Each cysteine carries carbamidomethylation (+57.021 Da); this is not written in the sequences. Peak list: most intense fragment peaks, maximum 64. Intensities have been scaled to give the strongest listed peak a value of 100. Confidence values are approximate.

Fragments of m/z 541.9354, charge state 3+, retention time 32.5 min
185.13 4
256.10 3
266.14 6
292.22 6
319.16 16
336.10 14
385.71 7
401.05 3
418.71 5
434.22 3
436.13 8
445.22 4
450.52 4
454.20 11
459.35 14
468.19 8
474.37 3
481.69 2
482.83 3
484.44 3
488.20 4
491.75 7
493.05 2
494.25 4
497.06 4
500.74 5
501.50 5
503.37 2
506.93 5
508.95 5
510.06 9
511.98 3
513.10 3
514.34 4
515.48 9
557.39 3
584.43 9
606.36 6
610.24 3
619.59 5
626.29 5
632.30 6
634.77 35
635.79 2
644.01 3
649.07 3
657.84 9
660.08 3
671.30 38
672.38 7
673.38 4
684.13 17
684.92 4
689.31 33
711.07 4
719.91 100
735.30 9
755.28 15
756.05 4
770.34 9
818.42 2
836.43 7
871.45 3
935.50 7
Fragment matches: y3 +SGR at 319.16 | y4 +D at 434.22 | y6 +TP at 632.30 | y7 +G at 689.31 | y9(2+) +TV at 445.22 | y10(2+) +E at 510.06 | b2 +YK at 292.22 | b5 +NSL at 606.36 | b6 +E at 735.30 | b7 +T at 836.43 | b7(2+) at 418.71 | b8 +V at 935.50 | b8(2+) at 468.19 | y7-18(2+) at 336.10 | y8-18 at 770.34 | y9-18 at 871.45 | y13-18(2+) at 657.84 | b7-18 at 818.42 | b8-18(2+) at 459.35
Best match: YKNSLETVGTPDSGR
Conf.: 99%
PTMs: none | Elemental formula: C68H110N20O26 | Mass error: -3.5 ppm | Bonds covered: 8 of 14 | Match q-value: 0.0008 | Observed mass: 1622.784 Da | Residues whose order the peaks leave open: Y1-K2, N3-L5, T10-P11, S13-R15

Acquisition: The study covers Mus musculus and Rattus norvegicus. Sample details: material: brain membrane fraction; treatment: affinity purification with anti-TAFA2; method: Orbitrap Elite, CID top10. Protease: trypsin. Which fragmentation method? CID. MS2 resolution: low (0.5 m/z tolerance).